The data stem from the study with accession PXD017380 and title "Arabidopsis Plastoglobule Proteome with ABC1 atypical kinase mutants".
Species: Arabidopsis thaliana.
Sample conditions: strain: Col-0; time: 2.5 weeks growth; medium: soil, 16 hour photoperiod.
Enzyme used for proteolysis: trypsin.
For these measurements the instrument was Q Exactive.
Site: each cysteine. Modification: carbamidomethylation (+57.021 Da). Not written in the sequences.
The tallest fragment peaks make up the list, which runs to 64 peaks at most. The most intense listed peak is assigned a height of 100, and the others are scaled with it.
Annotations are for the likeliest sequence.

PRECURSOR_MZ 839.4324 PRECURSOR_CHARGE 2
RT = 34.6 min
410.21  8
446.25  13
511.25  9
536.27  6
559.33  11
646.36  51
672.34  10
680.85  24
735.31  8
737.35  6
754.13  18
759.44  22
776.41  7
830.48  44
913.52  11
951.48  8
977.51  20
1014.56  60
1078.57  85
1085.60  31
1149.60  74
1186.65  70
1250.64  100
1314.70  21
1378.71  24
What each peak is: y5 at 559.33, y6 at 646.36, y7 at 759.44, y8 at 830.48, y9 at 977.51, y10 at 1078.57, y11 at 1149.60, y12 at 1250.64, y13 at 1378.71, y9-64 at 913.52, y10-64 at 1014.56, y11-64 at 1085.60, y12-64 at 1186.65, y13-18^2 at 680.85, b4-18 at 410.21, b5-18 at 511.25
ID: EAVQTATM(ox)ALSLAEAR (very high, 99%)
PTMs: oxidation on M8 | Chemical formula: C69H120N20O26S | Monoisotopic mass: 1676.8403 Da | Precursor mass error: +5.9 ppm | Explained intensity: 87% | Bond coverage: 9 of 15 | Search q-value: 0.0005 | Neutral mass: 1676.850 Da | Order not shown by the fragments: E1-V3, L12-R16